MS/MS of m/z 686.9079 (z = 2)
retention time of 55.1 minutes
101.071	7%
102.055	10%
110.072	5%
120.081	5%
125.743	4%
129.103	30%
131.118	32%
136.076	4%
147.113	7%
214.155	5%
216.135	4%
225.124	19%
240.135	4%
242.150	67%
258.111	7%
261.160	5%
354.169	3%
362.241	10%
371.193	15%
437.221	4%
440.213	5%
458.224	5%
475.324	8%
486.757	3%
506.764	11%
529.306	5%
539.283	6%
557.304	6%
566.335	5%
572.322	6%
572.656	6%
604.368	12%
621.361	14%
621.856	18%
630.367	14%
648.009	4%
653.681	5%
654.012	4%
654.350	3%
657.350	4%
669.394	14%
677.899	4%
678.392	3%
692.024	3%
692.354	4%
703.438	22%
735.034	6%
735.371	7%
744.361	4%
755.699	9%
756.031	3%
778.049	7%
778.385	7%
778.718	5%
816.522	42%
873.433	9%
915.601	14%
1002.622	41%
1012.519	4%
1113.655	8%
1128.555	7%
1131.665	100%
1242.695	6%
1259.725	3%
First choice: LQESVIVEISKK
Estimated confidence: 0.99
Lower-ranked matches: none
Modifications: none
Elemental formula: C61H109N15O20
Explained intensity: 69%
Bonds covered: 10 of 11
Precursor neutral mass: 1371.801 Da
Stretches of unproven order: S10-K11
Ions assigned:
m/z 1131.665: y10
m/z 242.150: b2
m/z 816.522: y7
m/z 1002.622: y9
m/z 129.103: y1-H2O
m/z 703.438: y6
m/z 225.124: b2-NH3
m/z 621.856: y11-NH3++
m/z 371.193: b3
m/z 621.361: y11-H2O++
m/z 630.367: y11++
m/z 604.368: y5
m/z 102.055: immonium E
m/z 362.241: y3
m/z 475.324: y4
m/z 1113.655: y10-H2O
m/z 101.071: immonium Q
m/z 147.113: y1
m/z 258.111: int(QE)
m/z 539.283: b5-H2O
m/z 1242.695: y11-NH3
m/z 458.224: b4
m/z 566.335: y10++
m/z 214.155: a2
m/z 440.213: b4-H2O
m/z 677.899: parent-H2O++
m/z 216.135: int(SK)
m/z 1259.725: y11
m/z 678.392: parent-NH3++
m/z 354.169: b3-NH3

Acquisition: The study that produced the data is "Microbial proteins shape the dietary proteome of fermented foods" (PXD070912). Recorded for this sample: material: tempeh; extract: SDS lysate, S-Trap tryptic peptides. The enzyme used for digestion was trypsin. Acquisition details: instrument Orbitrap Exploris 480, fragmentation HCD.